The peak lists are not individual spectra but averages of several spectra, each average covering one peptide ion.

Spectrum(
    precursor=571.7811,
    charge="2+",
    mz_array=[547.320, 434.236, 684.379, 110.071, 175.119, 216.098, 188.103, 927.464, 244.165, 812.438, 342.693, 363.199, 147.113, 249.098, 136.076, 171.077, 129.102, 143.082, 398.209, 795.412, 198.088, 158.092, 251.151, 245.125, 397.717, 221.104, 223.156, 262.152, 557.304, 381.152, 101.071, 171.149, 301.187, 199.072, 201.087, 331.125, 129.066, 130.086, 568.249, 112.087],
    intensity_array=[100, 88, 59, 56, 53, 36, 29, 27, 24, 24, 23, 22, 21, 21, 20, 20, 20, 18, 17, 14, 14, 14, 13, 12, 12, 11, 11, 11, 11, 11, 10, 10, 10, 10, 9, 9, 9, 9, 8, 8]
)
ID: NTDQHLATSR
Confidence: 99%
PTMs: none; Formula: C45H75N17O18; Monoisotopic mass: 1141.5476 Da; Intensity explained: 76%; Backbone bonds with an ion: 8 of 9; Residues the ladder does not order: N1-T2
Ions assigned:
y1: 175.12
y2: 262.15
y3: 363.20
y4: 434.24
y5: 547.32
y6: 684.38
y6++: 342.69
y7: 812.44
y8: 927.46
b2: 216.10
b3: 331.13
y1-NH3: 158.09
y2-NH3: 245.13
y7-NH3: 795.41
y7-H2O++: 397.72
y7-NH3++: 398.21
b2-H2O: 198.09
b2-NH3: 199.07
a2: 188.10
int HL-CO: 223.16
int HL: 251.15
int DQH: 381.15
imm(Q): 101.07
imm(H): 110.07
imm(R-NH3): 112.09

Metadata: Sample from Escherichia coli. Precursor fragmentation: HCD.